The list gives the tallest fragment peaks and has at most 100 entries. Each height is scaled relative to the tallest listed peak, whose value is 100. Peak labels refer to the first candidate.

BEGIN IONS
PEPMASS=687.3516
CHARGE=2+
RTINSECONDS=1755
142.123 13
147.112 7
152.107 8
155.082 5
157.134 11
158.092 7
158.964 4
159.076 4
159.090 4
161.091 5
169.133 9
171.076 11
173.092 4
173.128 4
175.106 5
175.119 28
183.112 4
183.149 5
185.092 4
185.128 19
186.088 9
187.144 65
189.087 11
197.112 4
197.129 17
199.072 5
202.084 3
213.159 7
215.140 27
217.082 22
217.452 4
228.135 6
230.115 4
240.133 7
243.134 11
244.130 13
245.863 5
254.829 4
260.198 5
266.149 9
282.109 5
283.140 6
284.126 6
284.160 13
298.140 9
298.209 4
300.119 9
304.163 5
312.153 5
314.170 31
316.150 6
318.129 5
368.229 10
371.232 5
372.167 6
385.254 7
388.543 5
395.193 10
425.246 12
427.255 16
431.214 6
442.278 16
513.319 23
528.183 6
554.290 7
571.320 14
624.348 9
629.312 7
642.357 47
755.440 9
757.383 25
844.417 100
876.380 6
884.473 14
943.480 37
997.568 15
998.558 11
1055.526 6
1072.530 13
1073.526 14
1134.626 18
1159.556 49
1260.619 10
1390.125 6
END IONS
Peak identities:
844.417 → y8
187.144 → a2
1159.556 → y11
642.357 → y6
943.480 → y9
175.119 → y1
215.140 → b2
757.383 → y7
513.319 → y5
217.082 → int SE
197.129 → b2-H2O
442.278 → y4
1073.526 → y10 iso1
284.160 → b3-H2O
1072.530 → y10
425.246 → y4-NH3
171.076 → int TS-H2O
189.087 → int TS
368.229 → y3-NH3
1260.619 → y12
300.119 → int TSE-H2O
298.140 → int SEV-H2O
624.348 → y6-H2O
385.254 → y3
158.092 → y1-NH3
316.150 → int SEV
431.214 → b4
155.082 → int GP
318.129 → int TSE
161.091 → int TS-CO
199.072 → int SE-H2O
Assignment: LTSEVSDEAGPLR
Probability correct: 99%
Mass error: +3.8 ppm
Bonds covered: 11 of 12
Protein match: Small ribosomal subunit protein mS35 mitochondrial conserved domain-containing protein (MMYC01_201477, A0A175VV05)
Protein positions: 103-115
Organism: Madurella mycetomatis
Stretches of unproven order: P11-L12

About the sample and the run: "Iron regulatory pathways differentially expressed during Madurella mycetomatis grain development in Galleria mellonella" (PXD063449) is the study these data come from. Organism of origin: Madurella mycetomatis. Madurella mycetomatis grain formation was studied in a Galleria mellonella larval infection model by transcriptomics. Conditions of this sample: strain: MM55; material: mycelia; treatment: iron limitation; time: 7 days; medium: iron-deplete yeast nitrogen base with glucose and glutamine, pH 6.5; extract: SDS lysate, FASP tryptic digest. Proteolysis was carried out with trypsin. Instrument: Q Exactive (fragmentation by HCD).